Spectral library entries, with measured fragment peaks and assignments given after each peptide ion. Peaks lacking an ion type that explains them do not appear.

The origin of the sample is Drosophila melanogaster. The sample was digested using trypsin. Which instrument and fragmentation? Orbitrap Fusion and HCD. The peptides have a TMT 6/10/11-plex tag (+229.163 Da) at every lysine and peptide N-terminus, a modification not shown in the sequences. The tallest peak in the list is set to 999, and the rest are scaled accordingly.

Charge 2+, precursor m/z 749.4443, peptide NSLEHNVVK
<pre>
230.1702[999] <cleaved tag>
252.1091[73] <HN internal>
316.2180[93] <a1>
344.2130[306] <b1>
351.1772[56] <HNV internal>
376.2756[781] <y1>
381.1514[41] <EHN internal>
403.2501[156] <a2>
405.7188[96] <b5^2>
413.2347[42] <b2-H2O>
413.2601[42] <y5^2>
431.2450[462] <b2>
450.2458[40] <HNVV internal>
462.7405[217] <b6^2>
475.3441[505] <y2>
512.2747[54] <b7^2>
516.3342[174] <a3>
526.3185[54] <b3-H2O>
544.3292[372] <b3>
574.4127[308] <y3>
645.3771[214] <a4>
671.4275[59] <y4-NH3>
673.3720[881] <b4>
688.4557[503] <y4>
740.4383[126] <prec-H2O^2>
740.9310[292] <prec-NH3^2>
782.4363[165] <a5>
810.4312[378] <b5>
825.5148[458] <y5>
896.4791[112] <a6>
907.4464[41] <b6-NH3>
924.4742[542] <b6>
936.5464[48] <y6-H2O>
954.5574[200] <y6>
995.5481[124] <a7>
1023.5425[375] <b7>
1067.6420[87] <y7>
1122.6102[239] <b8>
1154.6724[117] <y8>
</pre>
Certainty: 0.99